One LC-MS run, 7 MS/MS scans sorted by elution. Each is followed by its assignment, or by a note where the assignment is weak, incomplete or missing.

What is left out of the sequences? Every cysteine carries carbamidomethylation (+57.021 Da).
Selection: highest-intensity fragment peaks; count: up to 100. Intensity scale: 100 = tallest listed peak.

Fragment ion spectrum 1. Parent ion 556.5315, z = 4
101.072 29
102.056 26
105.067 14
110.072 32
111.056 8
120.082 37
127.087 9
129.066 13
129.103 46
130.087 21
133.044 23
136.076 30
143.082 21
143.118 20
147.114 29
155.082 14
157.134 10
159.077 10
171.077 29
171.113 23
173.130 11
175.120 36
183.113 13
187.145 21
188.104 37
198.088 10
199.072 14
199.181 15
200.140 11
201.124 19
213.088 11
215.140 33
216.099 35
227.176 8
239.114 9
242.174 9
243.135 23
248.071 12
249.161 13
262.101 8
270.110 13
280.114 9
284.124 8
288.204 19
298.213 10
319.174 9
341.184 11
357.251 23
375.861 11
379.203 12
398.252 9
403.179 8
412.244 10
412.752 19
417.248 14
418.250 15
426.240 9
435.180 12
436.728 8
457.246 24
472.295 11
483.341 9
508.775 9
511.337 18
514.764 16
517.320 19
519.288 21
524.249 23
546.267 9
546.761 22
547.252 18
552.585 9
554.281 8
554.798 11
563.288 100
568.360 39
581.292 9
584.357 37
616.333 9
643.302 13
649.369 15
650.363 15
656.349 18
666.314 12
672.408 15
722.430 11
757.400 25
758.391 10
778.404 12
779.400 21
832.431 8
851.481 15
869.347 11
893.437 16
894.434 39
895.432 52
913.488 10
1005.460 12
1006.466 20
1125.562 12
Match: LRQIGPGESCPDGVTHSISGR
Estimated probability: 0.99
Also possible: none close
Modified residues: only the fixed ones
Protein match: CUB domain-containing protein 1 (CDCP1, Q9H5V8)
Residues the ladder does not order: L1-Q3, P6-G7, G13-V14, S17-I18, S19-G20
Explained peaks: 101.072: imm. Q; 102.056: imm. E; 110.072: imm. H; 127.087: b2-NH3++; 133.044: imm. C(cam); 175.120: y1+; 270.110: internal-PDG; 284.124: internal-PGE; 319.174: y3+; 375.861: y11+++; 379.203: y7++; 398.252: b3+; 426.240: b8++; 457.246: y9++; 483.341: a4+; 511.337: b4+; 514.764: y10++; 519.288: y5+; 552.585: y16+++; 554.281: y11-H2O++; 563.288: y11++; 568.360: b5+; 643.302: y12++; 656.349: y6+; 722.430: b7+; 757.400: y7+; 851.481: b8+; 913.488: y9+; 1125.562: y11+

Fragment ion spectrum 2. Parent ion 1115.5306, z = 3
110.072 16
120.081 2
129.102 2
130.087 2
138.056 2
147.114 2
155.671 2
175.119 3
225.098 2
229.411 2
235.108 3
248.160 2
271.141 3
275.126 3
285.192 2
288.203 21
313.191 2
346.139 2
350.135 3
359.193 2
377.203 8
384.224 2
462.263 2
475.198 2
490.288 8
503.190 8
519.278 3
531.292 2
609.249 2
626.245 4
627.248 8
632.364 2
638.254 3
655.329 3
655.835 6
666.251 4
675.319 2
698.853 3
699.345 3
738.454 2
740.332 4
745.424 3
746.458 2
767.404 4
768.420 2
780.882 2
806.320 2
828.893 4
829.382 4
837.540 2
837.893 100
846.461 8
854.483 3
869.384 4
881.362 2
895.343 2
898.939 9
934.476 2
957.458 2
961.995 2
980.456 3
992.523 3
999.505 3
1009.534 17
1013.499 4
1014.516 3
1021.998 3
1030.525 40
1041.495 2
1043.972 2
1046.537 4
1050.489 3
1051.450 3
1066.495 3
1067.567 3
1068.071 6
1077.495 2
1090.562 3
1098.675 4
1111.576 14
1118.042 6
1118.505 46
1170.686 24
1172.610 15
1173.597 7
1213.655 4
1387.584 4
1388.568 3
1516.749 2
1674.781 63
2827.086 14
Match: IRDWYQKQGPGPSRDYSHYYTTIQDLR at M+1
Estimated probability: 0.50
Also possible: IRDWYQ[Deamidated]KQGPGPSRDYSHYYTTIQDLR [0.20]; IRDWYQKQ[Deamidated]GPGPSRDYSHYYTTIQDLR [0.20]
Protein match: Keratin, type I cytoskeletal 19 (KRT19, P08727)
Explained peaks, taking the likeliest candidate: 110.072: imm. H; 175.119: y1+; 225.098: internal-SH; 288.203: y2+; 503.190: internal-DYSH; 531.292: y4+; 655.329: y10++; 655.835: y10++ isotope; 698.853: y11++; 745.424: y6+; 828.893: y13-H2O++; 829.382: y13-NH3++; 837.893: y13++; 846.461: y7+; 992.523: y8-NH3+; 1009.534: y8+; 1172.610: y9+; 1674.781: y13+

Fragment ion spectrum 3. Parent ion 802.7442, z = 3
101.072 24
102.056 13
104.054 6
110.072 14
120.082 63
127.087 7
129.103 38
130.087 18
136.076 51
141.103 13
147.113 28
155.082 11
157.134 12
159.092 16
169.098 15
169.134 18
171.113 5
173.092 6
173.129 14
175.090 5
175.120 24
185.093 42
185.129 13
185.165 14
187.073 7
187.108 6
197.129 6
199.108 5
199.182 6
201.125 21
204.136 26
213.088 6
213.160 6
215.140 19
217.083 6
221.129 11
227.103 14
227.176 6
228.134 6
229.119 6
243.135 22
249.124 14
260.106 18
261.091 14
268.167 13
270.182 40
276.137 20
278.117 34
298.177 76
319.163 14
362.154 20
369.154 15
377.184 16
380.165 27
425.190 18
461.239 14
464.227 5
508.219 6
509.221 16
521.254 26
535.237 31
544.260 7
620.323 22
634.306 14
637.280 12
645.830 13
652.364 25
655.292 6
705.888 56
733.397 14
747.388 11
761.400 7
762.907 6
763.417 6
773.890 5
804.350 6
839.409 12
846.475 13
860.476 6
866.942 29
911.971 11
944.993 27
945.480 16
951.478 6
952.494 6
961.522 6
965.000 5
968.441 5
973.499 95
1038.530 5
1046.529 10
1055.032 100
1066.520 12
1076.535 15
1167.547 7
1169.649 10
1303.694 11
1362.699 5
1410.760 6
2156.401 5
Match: [Acetyl]-AAIYGGVEGGGTRSEVLLVSEDGK
Estimated probability: 0.99
Also possible: none close
Modified residues: acetylation on the N-terminus
Protein match: N-acetyl-D-glucosamine kinase (NAGK, Q9UJ70)
Residues the ladder does not order: A1-A2, G6-V7, E8-V16, S20-E21
Explained peaks: 102.056: imm. E; 129.103: y1-H2O+; 130.087: y1-NH3+; 136.076: imm. Y; 147.113: y1+; 185.093: b2+; 187.108: y2-NH3+; 204.136: y2+; 270.182: a3+; 278.117: internal-YGG; 298.177: b3+; 319.163: y3+; 377.184: internal-YGGV; 461.239: b4+; 535.237: y5+; 634.306: y6+; 747.388: y7+; 860.476: y8+; 866.942: y17++; 944.993: y19++; 973.499: y20++; 1055.032: y21++

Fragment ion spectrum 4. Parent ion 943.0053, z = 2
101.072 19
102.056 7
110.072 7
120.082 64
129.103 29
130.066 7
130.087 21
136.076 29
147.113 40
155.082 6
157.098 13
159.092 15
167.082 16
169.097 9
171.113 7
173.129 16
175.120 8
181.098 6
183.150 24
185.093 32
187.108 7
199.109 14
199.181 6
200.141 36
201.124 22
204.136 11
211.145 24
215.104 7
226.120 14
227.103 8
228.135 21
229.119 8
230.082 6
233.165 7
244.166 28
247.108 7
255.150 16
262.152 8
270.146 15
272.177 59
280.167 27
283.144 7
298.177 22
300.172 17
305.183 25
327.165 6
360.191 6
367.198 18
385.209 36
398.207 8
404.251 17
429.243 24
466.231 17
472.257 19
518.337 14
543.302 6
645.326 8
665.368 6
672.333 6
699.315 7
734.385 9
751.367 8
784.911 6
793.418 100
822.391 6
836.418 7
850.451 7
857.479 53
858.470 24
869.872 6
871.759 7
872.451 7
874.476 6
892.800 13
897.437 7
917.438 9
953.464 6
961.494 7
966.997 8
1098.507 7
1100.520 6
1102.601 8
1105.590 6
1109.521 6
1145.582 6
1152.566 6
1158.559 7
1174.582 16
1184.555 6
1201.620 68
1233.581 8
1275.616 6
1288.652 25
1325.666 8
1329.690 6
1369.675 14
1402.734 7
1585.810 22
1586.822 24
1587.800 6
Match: WLPSLSPDCINVVVTGK
Estimated probability: 0.90
Also possible: none close
Modified residues: only the fixed ones
Protein match: SWI/SNF-related matrix-associated actin-dependent regulator of chromatin subfamily A-like protein 1 (SMARCAL1, Q9NZC9)
Residues the ladder does not order: W1-L2, P3-L5, P7-V13
Explained peaks: 129.103: y1-H2O+; 130.087: y1-NH3+; 147.113: y1+; 159.092: imm. W; 187.108: y2-NH3+; 204.136: y2+; 272.177: a2+; 280.167: internal-LPS-H2O; 298.177: internal-LPS; 300.172: b2+; 305.183: y3+; 385.209: internal-PSLS; 404.251: y4+; 699.315: internal-PDCINV; 784.911: y15-NH3++; 793.418: y15++; 1201.620: y11+; 1288.652: y12+; 1585.810: y15+; 1586.822: y15+ isotope

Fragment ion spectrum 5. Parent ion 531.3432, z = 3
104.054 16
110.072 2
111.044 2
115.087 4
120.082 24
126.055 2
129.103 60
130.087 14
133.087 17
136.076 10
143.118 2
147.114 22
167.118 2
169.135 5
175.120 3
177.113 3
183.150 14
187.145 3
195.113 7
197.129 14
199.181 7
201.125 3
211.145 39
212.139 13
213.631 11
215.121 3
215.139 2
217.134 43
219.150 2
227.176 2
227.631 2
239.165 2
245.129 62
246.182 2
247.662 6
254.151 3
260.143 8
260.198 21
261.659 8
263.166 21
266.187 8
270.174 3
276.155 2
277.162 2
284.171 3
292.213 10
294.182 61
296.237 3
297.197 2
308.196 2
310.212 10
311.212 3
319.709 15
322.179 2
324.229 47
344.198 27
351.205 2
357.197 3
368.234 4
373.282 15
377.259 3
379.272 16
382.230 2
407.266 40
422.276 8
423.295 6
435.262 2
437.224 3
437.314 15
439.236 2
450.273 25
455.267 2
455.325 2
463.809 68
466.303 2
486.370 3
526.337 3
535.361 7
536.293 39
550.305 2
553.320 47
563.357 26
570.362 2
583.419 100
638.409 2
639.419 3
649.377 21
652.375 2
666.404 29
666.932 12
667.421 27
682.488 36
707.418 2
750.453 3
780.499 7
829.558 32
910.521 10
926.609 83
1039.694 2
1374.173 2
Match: MKPPVIPFVPLILK
Estimated probability: 0.99
Also possible: none close
Modified residues: none
Protein match: Rap guanine nucleotide exchange factor-like 1 (RAPGEFL1, Q9UHV5)
Residues the ladder does not order: M1-K2
Explained peaks: 104.054: imm. M; 120.082: imm. F; 129.103: y1-H2O+; 130.087: y1-NH3+; 147.114: y1+; 167.118: internal-PP-CO; 169.135: internal-PV-CO; 183.150: internal-IP-CO; 187.145: y3++; 195.113: internal-PP; 197.129: internal-PV; 199.181: internal-LI-CO; 211.145: internal-IP; 217.134: internal-PF-CO; 227.176: internal-LI; 227.631: b4++; 245.129: internal-PF; 260.143: b2+; 260.198: y2+; 277.162: b5++; 292.213: y5++; 294.182: internal-PPV; 310.212: internal-PVI; 324.229: internal-PLI; 344.198: internal-PFV; 357.197: b3+; 373.282: y3+; 382.230: b7++; 407.266: internal-PPVI; 422.276: internal-KPPV; 423.295: internal-VPLI; 437.224: b4-NH3+; 437.314: internal-PLIL; 463.809: y8++; 486.370: y4+; 536.293: b5-NH3+; 553.320: b5+; 583.419: y5+; 638.409: a6+; 649.377: b6-NH3+; 666.404: b6+; 666.932: y12++; 667.421: internal-PFVPLI; 682.488: y6+; 829.558: y7+; 910.521: b8+; 926.609: y8+; 1039.694: y9+

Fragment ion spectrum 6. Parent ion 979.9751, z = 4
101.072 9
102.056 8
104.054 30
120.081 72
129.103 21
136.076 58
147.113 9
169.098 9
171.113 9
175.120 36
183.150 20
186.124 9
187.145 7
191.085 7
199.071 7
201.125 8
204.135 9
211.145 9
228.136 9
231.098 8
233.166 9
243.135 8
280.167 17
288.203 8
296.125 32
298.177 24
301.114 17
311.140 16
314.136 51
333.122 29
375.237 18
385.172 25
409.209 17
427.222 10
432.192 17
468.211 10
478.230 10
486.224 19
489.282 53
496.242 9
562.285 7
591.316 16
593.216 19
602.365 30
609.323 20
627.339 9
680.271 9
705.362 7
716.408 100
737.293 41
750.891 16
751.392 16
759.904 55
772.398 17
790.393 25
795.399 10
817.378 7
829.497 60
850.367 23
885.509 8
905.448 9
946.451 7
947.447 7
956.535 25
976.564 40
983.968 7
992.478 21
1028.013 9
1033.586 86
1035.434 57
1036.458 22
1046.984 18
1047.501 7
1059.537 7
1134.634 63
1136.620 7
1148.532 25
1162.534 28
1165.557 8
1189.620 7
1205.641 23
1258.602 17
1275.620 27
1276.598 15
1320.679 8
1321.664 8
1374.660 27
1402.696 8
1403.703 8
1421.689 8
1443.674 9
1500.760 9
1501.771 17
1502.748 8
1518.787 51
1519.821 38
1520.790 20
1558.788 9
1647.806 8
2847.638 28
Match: ESPLSLYNEELVSMNVQGDYEPTDATGFININSLR at M+1
Estimated probability: 0.80
Also possible: ESPLSLYNEELVSMN[Deamidated]VQGDYEPTDATGFININSLR [0.05]
Protein match: Argininosuccinate synthase (ASS1, P00966)
Explained peaks, taking the likeliest candidate: 101.072: imm. Q; 102.056: a1+; 104.054: imm. M; 120.081: imm. F; 136.076: imm. Y; 175.120: y1+; 183.150: internal-PL-CO; 199.071: b2-H2O+; 201.125: internal-LS; 211.145: internal-PL; 228.136: internal-VQ; 243.135: internal-EL; 280.167: internal-SPL-H2O; 288.203: y2+; 296.125: b3-H2O+; 298.177: internal-SPL; 301.114: internal-QGD; 314.136: b3+; 333.122: internal-SMN; 375.237: y3+; 385.172: internal-PTDA; 409.209: b4-H2O+; 427.222: b4+; 432.192: internal-VSMN; 478.230: internal-SLYN; 486.224: internal-NEEL; 489.282: y4+; 496.242: b5-H2O+; 602.365: y5+; 609.323: b6-H2O+; 627.339: b6+; 716.408: y6+; 750.891: y14-H2O++; 751.392: y14-NH3++; 759.904: y14++; 772.398: b7-H2O+; 790.393: b7+; 829.497: y7+; 976.564: y8+; 1033.586: y9+; 1047.501: y19-NH3++; 1134.634: y10+; 1162.534: b10+; 1258.602: b11-NH3+; 1275.620: b11+; 1320.679: y12+; 1501.771: y14-NH3+; 1518.787: y14+

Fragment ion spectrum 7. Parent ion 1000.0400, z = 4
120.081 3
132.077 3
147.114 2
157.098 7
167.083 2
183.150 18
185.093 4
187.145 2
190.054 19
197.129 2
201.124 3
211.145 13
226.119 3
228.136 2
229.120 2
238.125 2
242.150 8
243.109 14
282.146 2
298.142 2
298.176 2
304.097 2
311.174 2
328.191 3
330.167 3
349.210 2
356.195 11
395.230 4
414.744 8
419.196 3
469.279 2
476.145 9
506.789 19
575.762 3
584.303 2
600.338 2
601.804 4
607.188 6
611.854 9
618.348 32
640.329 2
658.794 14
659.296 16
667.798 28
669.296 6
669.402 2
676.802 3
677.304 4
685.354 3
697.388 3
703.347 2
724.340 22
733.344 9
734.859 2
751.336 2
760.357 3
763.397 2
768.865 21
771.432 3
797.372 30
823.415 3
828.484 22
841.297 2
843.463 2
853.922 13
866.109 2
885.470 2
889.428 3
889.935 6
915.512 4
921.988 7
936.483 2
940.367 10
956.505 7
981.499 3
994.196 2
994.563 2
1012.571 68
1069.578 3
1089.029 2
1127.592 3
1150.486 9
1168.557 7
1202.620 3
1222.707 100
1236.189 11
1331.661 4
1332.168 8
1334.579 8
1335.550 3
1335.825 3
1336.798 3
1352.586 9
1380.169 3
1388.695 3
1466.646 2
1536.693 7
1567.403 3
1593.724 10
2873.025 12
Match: [Acetyl]-M[Oxidation]NGDMPHVPITTLAGIASLTDLLNQLPLPSPLPATTTK
Estimated probability: 0.99
Also possible: none close
Modified residues: acetylation on the N-terminus and oxidation on M1
Protein match: Nipped-B-like protein (NIPBL, Q6KC79)
Residues the ladder does not order: G3-D4, P6-H7, P9-I10, S18-Q25, P27-L28, P31-L32, P33-T35
Explained peaks: 147.114: y1+; 157.098: internal-PS-CO; 167.083: internal-PS-H2O; 183.150: internal-PI-CO; 185.093: internal-PS; 190.054: b1+; 197.129: internal-VP; 201.124: internal-SL; 211.145: internal-PI; 228.136: internal-LN; 229.120: internal-DL; 242.150: internal-QL; 243.109: internal-NQ; 282.146: internal-PSP; 298.176: internal-LPS; 304.097: b2+; 330.167: internal-LTD; 349.210: y3+; 356.195: internal-LNQ; 395.230: internal-PLPS; 414.744: y8++; 469.279: internal-LLNQ; 476.145: b4+; 506.789: y10++; 575.762: b10++; 600.338: y6-H2O+; 607.188: b5+; 611.854: y12++; 618.348: y6+; 667.798: b12-H2O++; 676.802: b12++; 677.304: b12++ isotope; 724.340: b13-H2O++; 733.344: b13++; 760.357: b14-NH3++; 768.865: b14++; 797.372: b15++; 828.484: y8+; 841.297: b7+; 853.922: b16++; 889.428: b17++; 889.935: b17++ isotope; 915.512: y9+; 940.367: b8+; 994.563: y10-H2O+; 1012.571: y10+; 1089.029: b21-NH3++; 1150.486: b10+; 1222.707: y12+; 1331.661: b25++; 1332.168: b25++ isotope; 1334.579: b12-H2O+; 1335.550: b12-NH3+; 1352.586: b12+; 1536.693: b14+; 1593.724: b15+

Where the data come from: This one is from Homo sapiens. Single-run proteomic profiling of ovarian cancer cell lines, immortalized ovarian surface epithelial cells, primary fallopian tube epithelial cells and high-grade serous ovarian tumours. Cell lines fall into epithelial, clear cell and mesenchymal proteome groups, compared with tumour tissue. Sample details: material: cell line; clinical group: cervical cancer; strain: ME180C13. Digest: trypsin. Peptides were fragmented with HCD.